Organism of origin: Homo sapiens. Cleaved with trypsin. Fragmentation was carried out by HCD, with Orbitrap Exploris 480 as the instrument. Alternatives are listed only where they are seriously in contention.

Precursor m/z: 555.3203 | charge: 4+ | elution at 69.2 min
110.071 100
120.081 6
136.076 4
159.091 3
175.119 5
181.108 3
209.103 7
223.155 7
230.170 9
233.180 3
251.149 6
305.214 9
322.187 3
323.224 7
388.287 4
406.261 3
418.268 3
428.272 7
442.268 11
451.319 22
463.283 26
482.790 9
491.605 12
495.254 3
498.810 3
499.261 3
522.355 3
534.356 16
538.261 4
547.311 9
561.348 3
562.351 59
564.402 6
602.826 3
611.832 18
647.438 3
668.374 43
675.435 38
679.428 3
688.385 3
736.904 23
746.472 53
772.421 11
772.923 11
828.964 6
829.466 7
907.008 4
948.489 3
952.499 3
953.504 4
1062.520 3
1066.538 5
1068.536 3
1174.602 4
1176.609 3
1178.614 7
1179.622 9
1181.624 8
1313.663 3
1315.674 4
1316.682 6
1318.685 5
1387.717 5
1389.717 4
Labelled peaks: 110.071 -> imm H | 181.108 -> AH-CO internal | 209.103 -> AH internal | 223.155 -> HL-CO internal | 251.149 -> HL internal | 305.214 -> whole tag | 322.187 -> LAH internal | 406.261 -> b1 | 418.268 -> y4(2+) | 442.268 -> b6(2+) | 451.319 -> y1 | 463.283 -> b2 | 482.790 -> y5(2+) | 491.605 -> y9(3+) | 498.810 -> b7(2+) | 534.356 -> a3 | 547.311 -> y6(2+) | 562.351 -> b3 | 564.402 -> y2 | 602.826 -> y7-H2O(2+) | 611.832 -> y7(2+) | 647.438 -> a4 | 668.374 -> y8(2+) | 675.435 -> b4 | 679.428 -> y3 | 736.904 -> y9(2+) | 746.472 -> b5 | 772.421 -> y10(2+) | 772.923 -> y10(2+) 13C | 828.964 -> y11(2+) | 829.466 -> y11(2+) 13C | 907.008 -> y13(2+)
Best match: [TMTpro]-TGVLAHLEEERDLK[TMTpro], confident, 99%
PTMs: a TMTpro tag on the N-terminus and a TMTpro tag on K14; Chemical formula: C85[13C]14H166N22[15N]4O30; Calculated monoisotopic mass: 2217.2614 Da; Error: -4.2 ppm; Bonds covered: 13 of 13; Species: Homo sapiens